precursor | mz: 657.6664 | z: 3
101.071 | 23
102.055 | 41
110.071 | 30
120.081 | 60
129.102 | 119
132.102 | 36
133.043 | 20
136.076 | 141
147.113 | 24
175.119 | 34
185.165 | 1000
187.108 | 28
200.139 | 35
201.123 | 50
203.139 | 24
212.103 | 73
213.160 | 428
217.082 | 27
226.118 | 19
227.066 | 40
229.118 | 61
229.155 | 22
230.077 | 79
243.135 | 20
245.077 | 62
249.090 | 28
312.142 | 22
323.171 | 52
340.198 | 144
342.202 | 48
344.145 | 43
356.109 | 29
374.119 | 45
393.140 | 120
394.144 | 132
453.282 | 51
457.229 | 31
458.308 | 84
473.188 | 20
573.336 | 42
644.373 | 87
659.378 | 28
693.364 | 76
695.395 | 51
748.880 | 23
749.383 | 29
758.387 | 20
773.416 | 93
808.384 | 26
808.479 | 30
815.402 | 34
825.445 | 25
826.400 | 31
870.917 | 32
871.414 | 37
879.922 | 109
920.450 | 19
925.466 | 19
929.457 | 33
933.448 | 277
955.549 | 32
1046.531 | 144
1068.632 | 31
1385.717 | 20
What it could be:
1. IVEDEPNKIC(+57.02)EADRVAI	99%
Molecular formula: C83H139N23O30S
Calculated monoisotopic mass: 1969.9779 Da
Share of listed intensity explained: 73%
Bond coverage: 13 of 16
Order not shown by the fragments: P6-K8, R14-V15
Peak annotations: 102.055 imm E | 132.102 y1 | 133.043 imm C(cam) | 185.165 a2 | 201.123 int. VE-CO | 203.139 y2 | 212.103 int. PN | 213.160 b2 | 217.082 int. ED-CO | 227.066 int. ED-H2O | 229.118 int. VE | 245.077 int. ED | 340.198 int. PNK | 342.202 b3 | 344.145 int. VED | 356.109 int. EDE-H2O | 374.119 int. EDE | 453.282 int. PNKI | 457.229 b4 | 458.308 y4 | 473.188 int. VEDE | 573.336 y5 | 644.373 y6 | 693.364 y12²⁺ | 748.880 y13-H2O²⁺ | 749.383 y13-H2O²⁺+i | 773.416 y7 | 815.402 y14²⁺ | 870.917 y15-H2O²⁺ | 871.414 y15-NH3²⁺ | 879.922 y15²⁺ | 920.450 b16²⁺ | 925.466 b8 | 929.457 y16²⁺ | 933.448 y8 | 1046.531 y9 | 1385.717 y12

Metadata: The sample originates from Homo sapiens. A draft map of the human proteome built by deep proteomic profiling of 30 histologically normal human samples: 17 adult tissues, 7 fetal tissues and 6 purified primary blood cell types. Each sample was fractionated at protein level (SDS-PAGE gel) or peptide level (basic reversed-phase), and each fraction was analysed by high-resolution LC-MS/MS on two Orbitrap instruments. Sample details: clinical group: histologically normal; time: adult; material: B cells; extract: basic reversed-phase peptide fractionation; method: basic reversed-phase fractionation, LTQ Orbitrap Velos; fraction: 17. Fragmentation by HCD.